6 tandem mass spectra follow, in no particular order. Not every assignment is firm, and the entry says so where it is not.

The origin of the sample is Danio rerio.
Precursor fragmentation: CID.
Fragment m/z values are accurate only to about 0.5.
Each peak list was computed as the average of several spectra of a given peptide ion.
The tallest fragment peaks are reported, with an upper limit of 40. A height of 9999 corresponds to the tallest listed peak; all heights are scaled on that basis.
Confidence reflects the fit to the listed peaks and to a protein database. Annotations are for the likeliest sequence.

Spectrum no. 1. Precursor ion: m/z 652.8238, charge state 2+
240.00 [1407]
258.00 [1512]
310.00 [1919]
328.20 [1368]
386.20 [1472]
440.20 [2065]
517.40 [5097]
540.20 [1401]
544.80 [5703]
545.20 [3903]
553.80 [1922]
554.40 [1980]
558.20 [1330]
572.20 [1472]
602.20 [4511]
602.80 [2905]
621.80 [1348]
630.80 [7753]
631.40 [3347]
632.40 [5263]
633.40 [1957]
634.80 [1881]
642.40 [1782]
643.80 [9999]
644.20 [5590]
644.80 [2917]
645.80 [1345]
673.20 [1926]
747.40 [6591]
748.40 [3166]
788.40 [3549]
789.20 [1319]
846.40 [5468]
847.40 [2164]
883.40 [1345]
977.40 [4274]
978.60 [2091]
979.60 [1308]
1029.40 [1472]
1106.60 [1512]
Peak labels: y4 at 517.40 | y5 at 632.40 | y6 at 747.40 | y7 at 846.40 | y8 at 977.40 | y9 at 1106.60 | y9 2+ at 553.80 | y10 2+ at 602.20 | b3 at 328.20 | b5 at 558.20 | b6 at 673.20 | b7 at 788.40 | b9 at 1029.40 | y3-H2O at 386.20 | b3-H2O at 310.00 | b5-H2O at 540.20 | b8-H2O at 883.40 | prec-H2O 2+ at 643.80 | y5 13C at 633.40 | y6 13C at 748.40 | y7 13C at 847.40 | y8 13C at 978.60
Best candidate: TPEMVDDLKEK
How sure: 99%

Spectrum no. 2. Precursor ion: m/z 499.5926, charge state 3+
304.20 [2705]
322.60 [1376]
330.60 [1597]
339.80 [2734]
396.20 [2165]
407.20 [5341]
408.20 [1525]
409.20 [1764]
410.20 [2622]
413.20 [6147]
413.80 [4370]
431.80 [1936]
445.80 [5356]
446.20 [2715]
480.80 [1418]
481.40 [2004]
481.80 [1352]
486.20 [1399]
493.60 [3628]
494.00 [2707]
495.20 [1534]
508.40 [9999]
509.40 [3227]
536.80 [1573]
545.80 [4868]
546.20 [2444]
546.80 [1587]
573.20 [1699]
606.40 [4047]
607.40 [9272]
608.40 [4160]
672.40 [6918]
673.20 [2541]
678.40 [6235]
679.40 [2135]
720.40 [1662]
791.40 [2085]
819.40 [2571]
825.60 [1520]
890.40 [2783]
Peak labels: y3 at 407.20 | y4 at 508.40 | y5 at 607.40 | y5 2+ at 304.20 | y6 at 678.40 | y6 2+ at 339.80 | y7 at 825.60 | y7 2+ at 413.20 | b5 at 573.20 | b6 at 672.40 | b7 at 819.40 | b7 2+ at 410.20 | b8 at 890.40 | b8 2+ at 445.80 | b10 2+ at 545.80 | b10-H2O 2+ at 536.80 | prec-H2O 3+ at 493.60 | y3 13C at 408.20 | y4 13C at 509.40 | y5 13C at 608.40 | y6 13C at 679.40
Best candidate: VKDDDVFAVTYPK
How sure: 99%

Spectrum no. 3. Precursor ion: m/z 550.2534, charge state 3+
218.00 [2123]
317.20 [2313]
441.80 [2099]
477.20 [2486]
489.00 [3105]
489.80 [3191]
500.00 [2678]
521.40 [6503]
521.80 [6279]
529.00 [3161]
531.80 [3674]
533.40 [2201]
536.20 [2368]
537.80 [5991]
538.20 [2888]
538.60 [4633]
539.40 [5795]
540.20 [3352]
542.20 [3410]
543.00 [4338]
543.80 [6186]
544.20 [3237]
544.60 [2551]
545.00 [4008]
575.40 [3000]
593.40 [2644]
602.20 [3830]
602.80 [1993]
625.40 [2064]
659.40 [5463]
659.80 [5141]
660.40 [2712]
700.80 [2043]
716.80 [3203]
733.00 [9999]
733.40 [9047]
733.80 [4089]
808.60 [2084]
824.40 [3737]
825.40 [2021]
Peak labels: y2 at 218.00 | y5 at 625.40 | y8 at 824.40 | y10 2+ at 537.80 | y11 2+ at 602.20 | y12 2+ at 659.40 | y13 2+ at 733.00 | y13 3+ at 489.00 | y14 3+ at 521.40 | b5 at 575.40 | b8 2+ at 441.80 | b9 2+ at 477.20 | b13 2+ at 716.80 | y11-H2O 2+ at 593.40
Best candidate: SPFNEIHGAAM[Oxidation]MEAK
How sure: 60%
Runners-up: SPFNEIHGAAMM[Oxidation]EAK, 35%
The doubt is over which residue is modified.

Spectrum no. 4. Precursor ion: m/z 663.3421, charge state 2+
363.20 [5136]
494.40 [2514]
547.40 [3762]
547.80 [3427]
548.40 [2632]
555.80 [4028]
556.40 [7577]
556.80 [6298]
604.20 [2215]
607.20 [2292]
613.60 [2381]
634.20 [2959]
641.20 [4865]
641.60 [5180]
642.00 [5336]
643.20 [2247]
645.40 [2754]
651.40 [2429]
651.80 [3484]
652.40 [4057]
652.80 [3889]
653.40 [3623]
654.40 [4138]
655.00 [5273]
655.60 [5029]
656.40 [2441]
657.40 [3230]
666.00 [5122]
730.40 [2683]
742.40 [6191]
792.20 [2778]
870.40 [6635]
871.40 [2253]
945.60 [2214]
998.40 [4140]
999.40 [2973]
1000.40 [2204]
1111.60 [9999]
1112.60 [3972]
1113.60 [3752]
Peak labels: y3 at 363.20 | y4 at 494.40 | y5 at 641.20 | y6 at 742.40 | y7 at 870.40 | y8 at 998.40 | y9 at 1111.60 | y9 2+ at 556.40 | b8-H2O at 945.60 | prec-H2O 2+ at 654.40 | y7 13C at 871.40 | y8 13C at 999.40 | y9 13C at 1112.60
Best candidate: TILQQTFMSEK
How sure: 99%

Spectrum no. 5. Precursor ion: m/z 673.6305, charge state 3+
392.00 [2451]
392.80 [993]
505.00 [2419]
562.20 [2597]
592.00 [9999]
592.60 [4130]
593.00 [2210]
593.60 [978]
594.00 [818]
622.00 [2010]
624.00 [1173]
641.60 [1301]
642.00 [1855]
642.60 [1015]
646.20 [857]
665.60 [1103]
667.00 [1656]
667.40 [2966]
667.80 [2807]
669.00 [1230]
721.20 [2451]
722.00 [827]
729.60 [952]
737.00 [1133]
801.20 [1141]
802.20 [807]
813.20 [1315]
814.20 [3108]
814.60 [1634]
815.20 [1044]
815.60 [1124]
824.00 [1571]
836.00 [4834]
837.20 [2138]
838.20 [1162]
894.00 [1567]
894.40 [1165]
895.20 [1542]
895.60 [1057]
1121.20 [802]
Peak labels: y3 at 392.00 | y4 at 505.00 | y5 at 562.20 | y11 2+ at 592.00 | y12 2+ at 641.60 | y15 2+ at 813.20 | b5 at 622.00 | b6 at 737.00 | b7 at 836.00 | b13 2+ at 729.60 | b15 2+ at 814.20 | b16 2+ at 894.40 | prec-H2O 3+ at 667.40
Best candidate: TEYPMDVGSGFC[Carbamidomethyl]LGIC[Carbamidomethyl]GR
How sure: 90%

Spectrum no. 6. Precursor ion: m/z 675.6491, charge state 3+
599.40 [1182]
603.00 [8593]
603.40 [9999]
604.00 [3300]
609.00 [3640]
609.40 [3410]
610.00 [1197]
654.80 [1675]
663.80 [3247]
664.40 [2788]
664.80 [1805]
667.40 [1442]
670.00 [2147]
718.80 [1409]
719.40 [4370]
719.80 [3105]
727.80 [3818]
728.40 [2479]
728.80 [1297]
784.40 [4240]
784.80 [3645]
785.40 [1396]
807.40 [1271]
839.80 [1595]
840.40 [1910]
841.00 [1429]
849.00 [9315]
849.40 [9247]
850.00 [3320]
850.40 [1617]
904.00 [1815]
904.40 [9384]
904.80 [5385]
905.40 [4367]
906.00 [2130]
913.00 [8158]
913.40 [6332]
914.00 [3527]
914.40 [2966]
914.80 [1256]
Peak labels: y7 at 807.40 | y10 2+ at 599.40 | y11 2+ at 663.80 | y12 2+ at 727.80 | y13 2+ at 784.40 | y14 2+ at 849.00 | y15 2+ at 913.00 | b11 2+ at 667.40
Best candidate: SLQEIQEM[Oxidation]DKDDESLTK
How sure: 99%